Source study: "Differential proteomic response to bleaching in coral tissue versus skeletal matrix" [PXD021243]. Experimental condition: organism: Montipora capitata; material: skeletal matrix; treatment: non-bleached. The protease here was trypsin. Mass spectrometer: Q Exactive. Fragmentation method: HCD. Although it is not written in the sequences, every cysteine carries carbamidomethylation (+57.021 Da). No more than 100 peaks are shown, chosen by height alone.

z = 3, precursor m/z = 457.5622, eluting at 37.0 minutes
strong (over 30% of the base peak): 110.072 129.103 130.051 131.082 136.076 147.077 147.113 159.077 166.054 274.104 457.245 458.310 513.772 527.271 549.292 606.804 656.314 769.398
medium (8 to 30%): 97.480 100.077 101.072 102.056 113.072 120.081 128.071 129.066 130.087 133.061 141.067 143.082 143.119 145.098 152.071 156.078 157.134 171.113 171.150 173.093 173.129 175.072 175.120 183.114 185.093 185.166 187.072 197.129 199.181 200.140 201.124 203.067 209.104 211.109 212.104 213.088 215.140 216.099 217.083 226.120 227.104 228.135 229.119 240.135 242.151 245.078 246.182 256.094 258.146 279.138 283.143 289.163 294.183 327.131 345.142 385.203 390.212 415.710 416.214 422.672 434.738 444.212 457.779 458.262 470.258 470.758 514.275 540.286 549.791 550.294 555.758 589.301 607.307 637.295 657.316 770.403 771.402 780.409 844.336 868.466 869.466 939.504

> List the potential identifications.
ASDASAVIEHTNR (0.99)

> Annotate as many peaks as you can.
102.056 imm. E; 110.072 imm. H; 131.082 a2; 141.067 b2-H2O; 159.077 b2; 175.120 y1; 240.135 internal SAV-H2O; 256.094 b3-H2O; 258.146 internal SAV; 274.104 b3; 289.163 y2; 327.131 b4-H2O; 345.142 b4; 385.203 y6++; 390.212 y3; 434.738 y7++; 470.258 y8++; 470.758 y8++ iso1; 513.772 y9++; 514.275 y9++ iso1; 527.271 y4; 540.286 y10-H2O++; 549.292 y10++; 549.791 y10++ iso1; 550.294 y10++ iso2; 606.804 y11++; 607.307 y11++ iso1; 656.314 y5; 657.316 y5 iso1; 769.398 y6; 770.403 y6 iso1; 771.402 y6 iso2; 868.466 y7; 869.466 y7 iso1; 939.504 y8

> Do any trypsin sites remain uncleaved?
None.

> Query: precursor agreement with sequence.
The error is +4.5 ppm, given a calculated m/z of 457.5601.